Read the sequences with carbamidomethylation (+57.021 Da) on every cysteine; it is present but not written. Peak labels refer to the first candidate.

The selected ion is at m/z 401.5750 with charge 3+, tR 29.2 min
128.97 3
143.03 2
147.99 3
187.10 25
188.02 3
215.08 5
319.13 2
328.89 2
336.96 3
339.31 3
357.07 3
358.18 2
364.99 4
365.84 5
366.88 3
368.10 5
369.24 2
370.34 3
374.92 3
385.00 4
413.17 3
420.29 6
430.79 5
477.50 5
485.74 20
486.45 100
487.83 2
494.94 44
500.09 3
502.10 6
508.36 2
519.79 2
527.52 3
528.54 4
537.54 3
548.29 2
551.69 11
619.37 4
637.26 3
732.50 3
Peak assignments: y(1) at 147.99; a(2) or y(2)-H2O at 187.10; b(2) at 215.08; y(4) at 420.29; y(8)++ at 430.79; y(9)-H2O++ at 485.74; y(9)++ at 494.94; b(9)++ at 500.09; b(10)++ at 528.54; y(5) at 548.29; y(10)++ at 551.69; y(6) at 619.37; y(7) at 732.50
Interpretation: TIQKIAKSKGE
Conf.: 0.99
Chemical formula: C52H95N15O17; Monoisotopic mass: 1201.7030 Da; Error: +0.1 ppm; Matched intensity: 43%; Protein's organism: Schizosaccharomyces pombe; Order not shown by the fragments: S8-K9

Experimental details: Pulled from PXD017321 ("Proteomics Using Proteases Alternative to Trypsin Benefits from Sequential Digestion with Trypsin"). Species sampled: Schizosaccharomyces pombe OY26. Conditions of this sample: strain: oy26; material: whole cell lysate; extract: in-gel digest with GluC. Enzyme: Glu-C. Data were collected with CID fragmentation on LTQ Orbitrap Elite. Fragment tolerance: 0.5 m/z.